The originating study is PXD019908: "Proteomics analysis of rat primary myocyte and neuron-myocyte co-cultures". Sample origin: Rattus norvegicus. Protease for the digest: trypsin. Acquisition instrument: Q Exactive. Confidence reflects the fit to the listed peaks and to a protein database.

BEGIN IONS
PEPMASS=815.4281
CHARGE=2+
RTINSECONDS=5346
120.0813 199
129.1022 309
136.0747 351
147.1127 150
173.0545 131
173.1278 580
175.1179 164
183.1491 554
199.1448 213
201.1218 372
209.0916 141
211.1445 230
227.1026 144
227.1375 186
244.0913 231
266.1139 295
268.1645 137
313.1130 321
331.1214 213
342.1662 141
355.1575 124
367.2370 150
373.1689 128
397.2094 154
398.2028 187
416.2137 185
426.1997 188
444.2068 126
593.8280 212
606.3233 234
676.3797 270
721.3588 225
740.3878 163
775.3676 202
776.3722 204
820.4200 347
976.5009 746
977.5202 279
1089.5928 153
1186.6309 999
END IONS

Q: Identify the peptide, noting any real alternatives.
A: SLDGAPIGVVDQSLMK, probability 0.99

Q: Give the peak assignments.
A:
y1	147.1127
y5	606.3233
y6	721.3588
y7	820.4200
y9	976.5009
y10	1089.5928
y11	1186.6309
y11++	593.8280
b2	201.1218
b4	373.1689
b5	444.2068
y1-H2O	129.1022
b4-H2O	355.1575
b5-H2O	426.1997
a2	173.1278
a5	416.2137
int DG	173.0545
int PI-CO	183.1491
int VV	199.1448
int PI	211.1445
int DQ	244.0913
int PIG	268.1645
int DQS-H2O	313.1130
int DQS	331.1214

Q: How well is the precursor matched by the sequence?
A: Theoretical m/z 815.4295; mass error -1.7 ppm.

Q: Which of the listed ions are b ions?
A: b2, b4 and b5.

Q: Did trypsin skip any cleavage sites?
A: Zero missed sites.